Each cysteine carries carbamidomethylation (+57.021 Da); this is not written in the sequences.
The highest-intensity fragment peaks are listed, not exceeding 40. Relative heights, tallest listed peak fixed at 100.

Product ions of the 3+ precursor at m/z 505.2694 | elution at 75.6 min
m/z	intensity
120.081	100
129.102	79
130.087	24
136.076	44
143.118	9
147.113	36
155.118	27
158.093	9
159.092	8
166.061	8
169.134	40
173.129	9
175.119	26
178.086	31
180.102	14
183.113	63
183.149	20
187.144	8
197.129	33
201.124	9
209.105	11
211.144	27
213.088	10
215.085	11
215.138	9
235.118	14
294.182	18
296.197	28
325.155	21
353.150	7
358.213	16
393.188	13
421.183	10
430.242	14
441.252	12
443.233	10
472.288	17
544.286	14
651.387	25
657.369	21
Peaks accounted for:
147.11	y1
294.18	y2
441.25	y3
651.39	y5
430.24	y7(2+)
183.11	b2
296.20	b3
443.23	b4
129.10	y1-H2O
130.09	y1-NH3
155.12	a2
358.21	PLF internal
421.18	PDAH internal
120.08	imm. F
Putative peptide: (+26)-VGLM(ox)PDAHPLFFK - highly likely, 85%
PTMs: an acetaldehyde adduct on the N-terminus and oxidation on M4 | Calculated mass: 1512.7799 Da | Precursor mass error: +4.3 ppm | Backbone bonds with an ion: 8 of 12 | Protein: Coenzyme A disulfide reductase, putative (TDE_0153, Q73RD6)

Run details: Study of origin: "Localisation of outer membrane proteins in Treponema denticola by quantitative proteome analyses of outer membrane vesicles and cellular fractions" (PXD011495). The sample material stems from Treponema denticola ATCC 35405. Sample details: strain: ATCC 35405. Cleaved with trypsin. Instrument = Q Exactive; fragmentation = HCD.